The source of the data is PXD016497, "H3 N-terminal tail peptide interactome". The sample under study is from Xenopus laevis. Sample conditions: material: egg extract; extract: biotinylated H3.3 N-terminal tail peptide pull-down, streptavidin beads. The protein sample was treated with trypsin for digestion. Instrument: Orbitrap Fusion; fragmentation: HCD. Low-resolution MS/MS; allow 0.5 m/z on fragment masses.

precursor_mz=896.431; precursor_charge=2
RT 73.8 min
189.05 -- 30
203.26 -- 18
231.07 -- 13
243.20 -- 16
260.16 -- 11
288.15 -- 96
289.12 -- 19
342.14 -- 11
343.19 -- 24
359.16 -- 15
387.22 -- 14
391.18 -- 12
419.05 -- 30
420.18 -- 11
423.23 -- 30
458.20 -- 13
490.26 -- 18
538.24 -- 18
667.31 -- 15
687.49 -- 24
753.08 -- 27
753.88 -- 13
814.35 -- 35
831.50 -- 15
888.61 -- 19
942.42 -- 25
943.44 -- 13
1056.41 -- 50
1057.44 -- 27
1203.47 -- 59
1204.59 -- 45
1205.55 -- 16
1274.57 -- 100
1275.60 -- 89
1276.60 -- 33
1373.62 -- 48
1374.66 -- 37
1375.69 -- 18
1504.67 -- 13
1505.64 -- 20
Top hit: MGVMVAFNKFEDFTR (confidence 99%)
PTMs: none | Theoretical neutral mass: 1790.8484 Da | Cleavages seen: 11 of 14 | Observed mass: 1790.847 Da | Residues whose order the peaks leave open: M1-G2, F13-R15
Fragment assignments: y10 (1274.57) | b3 (288.15) | y10 13C (1275.60) | y9 (1203.47) | y8 (1056.41) | y11 (1373.62) | y9 13C (1204.59) | y11 13C (1374.66) | y6 (814.35) | b2 (189.05) | b4 (419.05) | y3 (423.23) | y12++ (753.08) | y8 13C (1057.44) | y7 (942.42) | y11++ (687.49) | a5 (490.26) | y4 (538.24) | y5 (667.31) | y12 (1504.67) | y7 13C (943.44) | a4 (391.18) | b4 13C (420.18) | a3 (260.16)